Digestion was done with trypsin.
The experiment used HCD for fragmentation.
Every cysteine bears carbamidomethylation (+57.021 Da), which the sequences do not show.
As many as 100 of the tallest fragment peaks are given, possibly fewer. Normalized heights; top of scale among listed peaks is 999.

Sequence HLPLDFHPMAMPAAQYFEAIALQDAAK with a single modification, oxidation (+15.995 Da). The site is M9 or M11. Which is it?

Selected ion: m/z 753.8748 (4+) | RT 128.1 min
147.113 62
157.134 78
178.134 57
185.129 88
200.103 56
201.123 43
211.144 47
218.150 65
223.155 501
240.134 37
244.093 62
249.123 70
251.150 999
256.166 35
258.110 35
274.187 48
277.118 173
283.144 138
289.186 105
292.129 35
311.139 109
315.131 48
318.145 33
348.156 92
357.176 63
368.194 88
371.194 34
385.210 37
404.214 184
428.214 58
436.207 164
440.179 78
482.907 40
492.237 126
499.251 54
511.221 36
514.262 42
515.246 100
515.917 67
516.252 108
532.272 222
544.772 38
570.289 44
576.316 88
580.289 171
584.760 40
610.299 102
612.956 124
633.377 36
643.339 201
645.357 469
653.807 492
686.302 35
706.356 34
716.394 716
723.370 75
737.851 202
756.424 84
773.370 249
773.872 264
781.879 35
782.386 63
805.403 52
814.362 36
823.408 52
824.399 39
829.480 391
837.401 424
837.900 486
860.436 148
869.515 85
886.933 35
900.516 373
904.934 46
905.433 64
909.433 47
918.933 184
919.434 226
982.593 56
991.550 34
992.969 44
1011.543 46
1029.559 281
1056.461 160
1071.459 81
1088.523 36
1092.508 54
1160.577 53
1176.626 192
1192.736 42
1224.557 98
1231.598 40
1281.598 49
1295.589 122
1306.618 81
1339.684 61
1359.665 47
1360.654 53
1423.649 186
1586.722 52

Position of the modification: M11. Written out: HLPLDFHPMAM[+15.9949]PAAQYFEAIALQDAAK. Modification at M11 explains b9^2+ at 544.772 and b10^2+ at 580.289; modification at M9 does not.

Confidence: firm, 99%
Interpreted peaks: 251.150 -> b2, 716.394 -> y7, 223.155 -> a2, 653.807 -> b11^2+, 837.900 -> b15^2+ M+1, 645.357 -> y6, 837.401 -> b15^2+, 829.480 -> y8, 900.516 -> y9, 1029.559 -> y10, 773.872 -> b14^2+ M+1, 773.370 -> b14^2+, 919.434 -> b16^2+ M+1, 532.272 -> y5, 737.851 -> b13^2+, 1176.626 -> y11, 918.933 -> b16^2+, 404.214 -> y4, 277.118 -> internal FE, 580.289 -> b10^2+, 436.207 -> b11^3+, 860.436 -> b7, 283.144 -> internal YF-CO, 492.237 -> b13^3+, 612.956 -> b16^3+, 311.139 -> internal YF, 516.252 -> b14^3+ M+1, 289.186 -> y3, 610.299 -> internal PLDFH, 515.246 -> y5-NH3, 348.156 -> internal FEA, 368.194 -> internal PAAQ, 185.129 -> internal AI, 576.316 -> b5, 1306.618 -> b11, 157.134 -> internal AI-CO, 440.179 -> internal YFE, 249.123 -> internal FE-CO, 515.917 -> b14^3+, 218.150 -> y2, 357.176 -> internal LQD, 147.113 -> y1, 244.093 -> internal QD, 1339.684 -> y12, 428.214 -> internal ALQD, 200.103 -> internal AQ, 1092.508 -> b19^2+, 315.131 -> internal QDA, 211.144 -> internal LP, 1011.543 -> y10-H2O, 201.123 -> y2-NH3, 514.262 -> y5-H2O, 544.772 -> b9^2+, 385.210 -> internal EAIA, 240.134 -> internal PAA, 511.221 -> internal YFEA, 258.110 -> internal DAA, 292.129 -> internal QY, 256.166 -> internal AIA